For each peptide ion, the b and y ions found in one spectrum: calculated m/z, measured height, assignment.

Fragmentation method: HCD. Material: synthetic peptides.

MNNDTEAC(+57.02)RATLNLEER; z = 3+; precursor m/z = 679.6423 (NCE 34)
175.119 50% "y1", 246.091 27% "b2"
304.162 44% "y2", 433.204 10% "y3"
546.288 9% "y4", 551.304 6% "y9 2+"
631.320 14% "y10 2+", 660.331 17% "y5"
666.838 55% "y11 2+", 731.359 55% "y12 2+"
773.415 14% "y6", 781.883 98% "y13 2+"
839.397 62% "y14 2+", 874.463 11% "y7"
896.418 100% "y15 2+", 953.440 72% "y16 2+"

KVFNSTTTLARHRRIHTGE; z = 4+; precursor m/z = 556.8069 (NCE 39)
148.060 31% "y1", 205.082 5% "y2"
228.171 9% "b2", 306.130 3% "y3"
375.239 4% "b3", 443.188 8% "y4"
503.270 9% "y8 2+", 516.622 4% "y13 3+"
550.305 4% "y14 3+", 579.315 22% "y15 3+"
616.840 5% "y10 2+", 617.330 42% "y16 3+"
666.352 100% "y17 3+", 673.382 5% "y11 2+"
699.375 46% "y18 3+", 712.374 8% "y6"
723.905 16% "y12 2+", 756.923 5% "b13 2+"
774.429 34% "y13 2+", 824.953 20% "y14 2+"
868.469 41% "y15 2+", 868.475 41% "y7"
925.491 43% "y16 2+", 999.025 10% "y17 2+"

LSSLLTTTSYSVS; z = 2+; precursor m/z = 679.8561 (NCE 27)
201.123 46% "b2", 205.118 100% "y2"
288.155 30% "b3", 292.150 26% "y3"
401.239 80% "b4", 514.324 62% "b5"
615.371 35% "b6", 1154.594 25% "b11"

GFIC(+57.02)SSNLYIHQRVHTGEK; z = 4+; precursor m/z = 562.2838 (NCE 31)
147.113 97% "y1", 205.097 55% "b2"
286.145 33% "y5 2+", 318.181 13% "b3"
333.177 27% "y3", 434.225 29% "y4"
546.289 59% "y9 2+", 559.284 13% "b14 3+"
561.297 24% "y14 3+", 571.283 27% "y5"
590.308 25% "y15 3+", 602.831 51% "y10 2+"
638.653 11% "b16 3+", 643.651 60% "y16 3+"
670.352 13% "y6", 681.346 16% "y17 3+"
684.363 100% "y11 2+", 710.838 11% "b12 2+"
730.369 14% "y18 3+", 740.905 41% "y12 2+"
797.926 54% "y13 2+", 841.442 73% "y14 2+"
884.958 86% "y15 2+", 964.973 34% "y16 2+"

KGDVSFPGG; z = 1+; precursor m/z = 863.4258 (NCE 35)
186.124 7% "b2", 230.114 70% "y3"
301.151 53% "b3", 377.182 24% "y4"
400.219 41% "b4", 487.251 29% "b5"
563.282 1% "y6", 634.320 100% "b6"
731.372 6% "b7", 788.394 2% "b8"

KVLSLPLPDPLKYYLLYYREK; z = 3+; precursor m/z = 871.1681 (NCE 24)
228.171 5% "b2", 341.255 4% "b3"
428.287 2% "b4", 541.371 32% "b5"
595.320 3% "y4", 732.945 4% "b13 2+"
751.508 4% "b7", 758.383 6% "y5"
814.477 6% "b14 2+", 824.958 19% "y12 2+"
927.561 7% "b16 2+", 930.998 11% "y14 2+"
963.587 8% "b9", 984.551 4% "y7"
1036.067 100% "y16 2+", 1092.609 8% "y17 2+"
1136.125 16% "y18 2+", 1147.615 3% "y8"
1192.667 20% "y19 2+", 1242.201 7% "y20 2+"

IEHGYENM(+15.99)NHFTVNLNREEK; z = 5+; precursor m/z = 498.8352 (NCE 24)
147.113 17% "y1", 190.600 6% "b3 2+"
243.134 4% "b2", 276.155 29% "y2"
300.642 5% "b5 2+", 338.175 4% "y5 2+"
365.164 14% "b6 2+", 380.193 14% "b3"
394.717 8% "y6 2+", 414.505 9% "b10 3+"
422.185 7% "b7 2+", 437.214 7% "b4"
451.738 23% "y7 2+", 462.909 7% "y11 3+"
463.528 3% "b11 3+", 497.210 9% "b12 3+"
500.923 23% "y12 3+", 501.272 16% "y8 2+"
549.935 40% "y13 3+", 551.796 39% "y9 2+"
587.949 100% "y14 3+", 600.278 21% "b5"
621.254 7% "b10 2+", 625.330 26% "y10 2+"
630.964 39% "y15 3+", 675.342 7% "y5"
685.318 11% "y16 3+", 693.860 5% "y11 2+"
694.788 6% "b11 2+", 704.325 39% "y17 3+"
729.320 9% "b6", 745.312 22% "b12 2+"
750.881 5% "y12 2+", 788.426 5% "y6"
794.846 8% "b13 2+", 824.399 2% "y13 2+"
843.363 11% "b7", 851.868 7% "b14 2+"
902.469 6% "y7"

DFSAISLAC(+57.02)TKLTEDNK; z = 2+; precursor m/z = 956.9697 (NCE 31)
147.113 55% "y1", 261.156 39% "y2"
263.103 54% "b2", 350.135 39% "b3"
376.183 15% "y3", 421.172 37% "b4"
505.225 19% "y4", 606.273 26% "y5"
719.357 21% "y6", 746.887 19% "y13 2+"
825.922 14% "y15 2+", 847.452 20% "y7"
899.456 14% "y16 2+", 1108.530 45% "y9"
1179.567 70% "y10", 1292.651 27% "y11"
1379.683 100% "y12", 1492.768 24% "y13"

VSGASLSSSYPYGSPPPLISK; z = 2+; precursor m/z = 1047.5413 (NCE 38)
147.113 3% "y1", 187.108 6% "b2"
234.145 12% "y2", 244.129 7% "b3"
315.166 4% "b4", 347.229 8% "y3"
402.198 4% "b5", 460.313 2% "y4"
515.282 3% "b6", 557.366 18% "y5"
654.419 61% "y6", 751.471 100% "y7"
838.503 5% "y8", 895.525 5% "y9"
1058.588 2% "y10", 1155.641 17% "y11"
1318.704 3% "y12"

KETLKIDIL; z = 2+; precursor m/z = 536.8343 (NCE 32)
132.102 38% "y1", 245.186 35% "y2"
258.145 23% "b2", 359.193 11% "b3"
360.213 2% "y3", 414.745 100% "b7 2+"
471.287 52% "b8 2+", 472.277 38% "b4"
600.372 36% "b5", 601.392 29% "y5"
713.456 30% "b6", 714.476 16% "y6"
815.524 36% "y7", 828.483 75% "b7"
941.567 19% "b8", 944.566 23% "y8"

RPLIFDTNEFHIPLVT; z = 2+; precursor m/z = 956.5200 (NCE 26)
110.071 9% "immonium H", 219.134 6% "y2"
254.161 3% "b2", 332.218 1% "y3"
429.271 67% "y4", 480.329 1% "b4"
542.355 6% "y5", 543.783 2% "b9 2+"
617.317 1% "b10 2+", 627.398 1% "b5"
679.414 3% "y6", 685.846 100% "b11 2+"
742.388 75% "b12 2+", 790.915 7% "b13 2+"
826.482 2% "y7", 847.457 31% "b14 2+"
896.991 44% "b15 2+", 957.515 8% "b8"
1086.558 8% "b9", 1170.615 3% "y10"
1233.626 18% "b10", 1370.685 10% "b11"
1432.711 1% "y12", 1483.769 69% "b12"
1658.879 1% "y14"

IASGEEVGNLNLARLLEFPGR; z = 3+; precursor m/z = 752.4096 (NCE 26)
175.119 1% "y1", 185.128 38% "b2"
232.140 1% "y2", 272.160 10% "b3"
329.182 1% "b4", 329.193 1% "y3"
458.225 6% "b5", 476.262 7% "y4"
494.290 2% "y8 2+", 529.809 4% "y9 2+"
586.351 3% "y10 2+", 587.267 6% "b6"
605.304 6% "y5", 643.372 9% "y11 2+"
686.336 6% "b7", 699.914 7% "y12 2+"
712.878 2% "b14 2+", 718.388 2% "y6"
743.357 1% "b8", 756.936 12% "y13 2+"
769.420 1% "b15 2+", 785.447 100% "y14 2+"
825.962 1% "b16 2+", 831.472 1% "y7"
834.981 52% "y15 2+", 857.400 1% "b9"
890.484 3% "b17 2+", 899.502 49% "y16 2+"
964.018 16% "b18 2+", 964.023 16% "y17 2+"
970.484 1% "b10", 992.534 31% "y18 2+"
1036.050 99% "y19 2+", 1071.569 27% "y20 2+"
1084.527 1% "b11"

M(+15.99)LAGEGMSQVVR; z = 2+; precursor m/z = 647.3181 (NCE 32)
175.119 12% "y1", 261.127 54% "b2"
274.187 5% "y2", 332.164 37% "b3"
373.256 4% "y3", 501.314 3% "y4"
588.346 16% "y5", 719.387 10% "y6"
776.408 62% "y7", 905.451 15% "y8"
962.472 100% "y9", 1033.510 100% "y10"
1146.594 12% "y11"

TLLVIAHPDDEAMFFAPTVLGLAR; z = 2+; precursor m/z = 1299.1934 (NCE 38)
175.119 14% "y1", 215.139 74% "b2"
246.156 3% "y2", 328.223 100% "b3"
359.240 1% "y3", 416.262 8% "y4"
427.292 53% "b4", 529.346 9% "y5"
540.376 11% "b5", 611.413 8% "b6"
628.414 3% "y6", 729.462 2% "y7"
748.472 7% "b7", 826.515 25% "y8"
897.552 16% "y9", 985.490 11% "b18 2+"
1044.620 14% "y10", 1075.578 2% "b10"
1191.688 13% "y11", 1275.658 3% "b12"
1322.729 7% "y12", 1393.766 12% "y13"
1406.698 3% "b13", 1522.809 17% "y14"
1637.836 14% "y15", 1752.863 4% "y16"
1771.872 2% "b16", 1849.915 40% "y17"
1986.974 5% "y18"